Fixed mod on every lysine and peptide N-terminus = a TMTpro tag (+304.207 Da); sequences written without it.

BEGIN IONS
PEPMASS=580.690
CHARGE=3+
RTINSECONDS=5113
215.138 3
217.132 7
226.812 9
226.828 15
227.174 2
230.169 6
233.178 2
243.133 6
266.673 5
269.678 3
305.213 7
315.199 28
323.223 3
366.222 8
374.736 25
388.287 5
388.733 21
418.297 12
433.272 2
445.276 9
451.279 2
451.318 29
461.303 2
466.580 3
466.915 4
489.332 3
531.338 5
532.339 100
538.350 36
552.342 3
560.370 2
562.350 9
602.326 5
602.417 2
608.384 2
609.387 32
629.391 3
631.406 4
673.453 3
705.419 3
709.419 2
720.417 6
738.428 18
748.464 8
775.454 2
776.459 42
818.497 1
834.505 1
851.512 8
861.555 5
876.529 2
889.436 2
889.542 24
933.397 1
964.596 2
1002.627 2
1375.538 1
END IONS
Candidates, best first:
#1 LNPFLLEASK (possible, 50%)
#2 INPFLLEASK (possible, 50%)
The sequence fits with Ile and with Leu.
Measured neutral mass: 1739.048 Da
Ion assignments for the first candidate:
- 215.138: int(LE-CO)
- 227.174: int(LL)
- 243.133: int(LE)
- 269.678: y2++
- 305.213: whole tag
- 418.297: b1
- 451.318: y1
- 532.339: b2
- 538.350: y2
- 609.387: y3
- 629.391: b3
- 720.417: y4-H2O
- 738.428: y4
- 748.464: a4
- 776.459: b4
- 851.512: y5
- 889.542: b5
- 964.596: y6
- 1002.627: b6

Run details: The biological source of the sample is Bdellovibrio bacteriovorus HD100. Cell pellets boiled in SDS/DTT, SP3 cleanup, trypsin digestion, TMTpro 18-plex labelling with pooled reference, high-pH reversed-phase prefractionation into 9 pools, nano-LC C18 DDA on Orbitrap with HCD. Conditions of this sample: strain: HD100 and K-12 MG1655; material: cell pellet; genotype: wild type; medium: Ca/HEPES buffer. Proteins were digested with trypsin. The spectra were recorded on Orbitrap Fusion Lumos.